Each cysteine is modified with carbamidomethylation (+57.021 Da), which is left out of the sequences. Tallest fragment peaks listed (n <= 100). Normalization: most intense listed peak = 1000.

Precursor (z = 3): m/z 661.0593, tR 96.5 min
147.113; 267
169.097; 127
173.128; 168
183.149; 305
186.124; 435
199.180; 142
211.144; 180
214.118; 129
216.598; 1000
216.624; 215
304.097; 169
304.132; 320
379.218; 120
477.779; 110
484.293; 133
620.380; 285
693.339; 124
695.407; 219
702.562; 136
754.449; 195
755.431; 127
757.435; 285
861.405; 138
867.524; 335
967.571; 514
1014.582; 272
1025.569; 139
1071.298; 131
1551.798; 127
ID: KGDIILGGLFPIHFGVAVK, probable
Elemental formula: C96H153N23O22
Precursor mass error: +0.0 ppm
Explained intensity: 50%
Backbone bonds with an ion: 7 of 18
From protein: Extracellular calcium-sensing receptor (CASR, P35384)
Position in protein: 30-48
Protein's organism: Bos taurus
Observed mass: 1980.156 Da
Residues whose order the peaks leave open: K1-G2, D3-G8, P11-I12, F14-V18
Identified fragments: y9+ (967.571), b2+ (186.124), b9+ (867.524), int. PI-CO (183.149), y6+ (620.380), y7+ (757.435), b10+ (1014.582), y1+ (147.113), b8+ (754.449), int. PI (211.144), y9++ (484.293), b2-NH3+ (169.097), y7++ (379.218)

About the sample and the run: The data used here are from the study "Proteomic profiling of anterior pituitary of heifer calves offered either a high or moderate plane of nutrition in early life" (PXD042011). Organism(s): Bos taurus. Conditions of this sample: material: anterior pituitary; treatment: high plane of nutrition; time: 21 weeks of age. Peptides were produced with trypsin as the protease. The measurements used Q Exactive HF as the mass spectrometer and HCD for fragmentation.